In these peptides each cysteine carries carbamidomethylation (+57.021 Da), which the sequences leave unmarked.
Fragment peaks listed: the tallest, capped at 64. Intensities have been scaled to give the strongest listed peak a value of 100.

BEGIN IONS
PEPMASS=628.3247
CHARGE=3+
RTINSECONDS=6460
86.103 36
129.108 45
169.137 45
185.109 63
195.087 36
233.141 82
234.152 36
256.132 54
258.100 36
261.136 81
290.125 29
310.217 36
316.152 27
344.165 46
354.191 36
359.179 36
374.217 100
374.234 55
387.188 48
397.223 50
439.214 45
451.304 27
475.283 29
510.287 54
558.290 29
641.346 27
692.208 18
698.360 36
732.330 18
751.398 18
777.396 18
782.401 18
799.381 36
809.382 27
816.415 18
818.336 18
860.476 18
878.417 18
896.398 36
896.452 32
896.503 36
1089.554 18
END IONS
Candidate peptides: {"M(+15.99)LILTTPSNPTGMLYSK": "possible", "M(+15.99)LILTTPSNPTGMIYSK": "possible"}
These differ only by I and L, which have the same mass.
Observed mass: 1881.952 Da
Peak identities (first sequence):
374.217,b3
233.141,a2
261.136,b2
256.132,internal PTG
510.287,y4
397.223,y3
387.188,internal TTPS
234.152,y2
310.217,b3-CH4SO
698.360,y6
799.381,y7
896.452,y8
290.125,internal TGM
641.346,y5
878.417,y8-H2O
782.401,y7-NH3

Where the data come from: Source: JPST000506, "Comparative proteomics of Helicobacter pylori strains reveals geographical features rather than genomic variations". Sample details: organism: Helicobacter pylori. The enzyme used for digestion was trypsin.